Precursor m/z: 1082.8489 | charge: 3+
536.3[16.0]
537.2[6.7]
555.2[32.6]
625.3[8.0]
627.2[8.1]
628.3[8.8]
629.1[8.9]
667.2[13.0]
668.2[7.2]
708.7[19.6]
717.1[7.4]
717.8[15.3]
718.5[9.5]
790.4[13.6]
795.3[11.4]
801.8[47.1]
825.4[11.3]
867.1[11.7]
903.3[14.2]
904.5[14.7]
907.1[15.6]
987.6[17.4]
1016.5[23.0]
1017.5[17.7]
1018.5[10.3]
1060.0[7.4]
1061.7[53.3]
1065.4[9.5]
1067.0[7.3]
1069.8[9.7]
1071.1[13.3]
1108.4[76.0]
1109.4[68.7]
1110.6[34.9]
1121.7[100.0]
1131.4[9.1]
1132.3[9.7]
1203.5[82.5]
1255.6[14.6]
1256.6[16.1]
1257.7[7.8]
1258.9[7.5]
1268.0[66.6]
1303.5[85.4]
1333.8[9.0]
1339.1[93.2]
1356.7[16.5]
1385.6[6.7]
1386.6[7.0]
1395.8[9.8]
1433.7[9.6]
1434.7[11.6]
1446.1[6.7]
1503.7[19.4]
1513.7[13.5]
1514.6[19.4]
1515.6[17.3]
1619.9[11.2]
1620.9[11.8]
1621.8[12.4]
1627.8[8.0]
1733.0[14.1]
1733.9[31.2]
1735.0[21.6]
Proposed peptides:
1. [TMT6plex]-GDPQYLLDSNTWIEEM[Oxidation]PSEQMC[Carbamidomethyl]K[TMT6plex] with an M+1 precursor (95%)
Modifications: a TMT 6/10/11-plex tag on the N-terminus, oxidation on M16, carbamidomethylation on C22 and a TMT 6/10/11-plex tag on K23
Elemental formula: C134[13C]8H219N31[15N]2O47S3
Theoretical neutral mass: 3244.5132 Da
Intensity explained: 28%
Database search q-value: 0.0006
Precursor neutral mass: 3245.525 Da (M+1 peak)
Ions assigned: 536.3 y2 +C[Carbamidomethyl]K[TMT6plex], 667.2 y3 +M, 795.3 y4 +Q, 1108.4 y7 +PSE, 555.2 y7²⁺, 1255.6 y8 +M[Oxidation], 628.3 y8²⁺, 1513.7 y10 +EE, 907.1 y12²⁺ +WI, 627.2 b4, 790.4 b5 +Y, 903.3 b6 +L, 1016.5 b7 +L, 1131.4 b8 +D, 1433.7 b11 +SNT, 717.8 b11²⁺, 1619.9 b12 +W, 1733.0 b13 +I, 867.1 b13²⁺, 1069.8 b16²⁺ +EEM[Oxidation], 537.2 y2 isotope, 668.2 y3 isotope, 1017.5 b7 isotope, 1620.9 b12 isotope

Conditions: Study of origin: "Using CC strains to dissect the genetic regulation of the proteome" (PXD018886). Organism: Mus musculus. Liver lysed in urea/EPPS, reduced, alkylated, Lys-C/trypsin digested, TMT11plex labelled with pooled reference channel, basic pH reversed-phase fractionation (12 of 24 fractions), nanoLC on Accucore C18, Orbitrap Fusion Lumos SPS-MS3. Experimental condition: material: liver; strain: Collaborative Cross inbred strains (mixed); mixed: 10 Collaborative Cross mice of both sexes plus pooled reference channel. Protein cleavage by trypsin. Mass spectrometer: Orbitrap Fusion Lumos. Fragmentation method: CID. The fragment scans are low resolution (about ±0.5 m/z).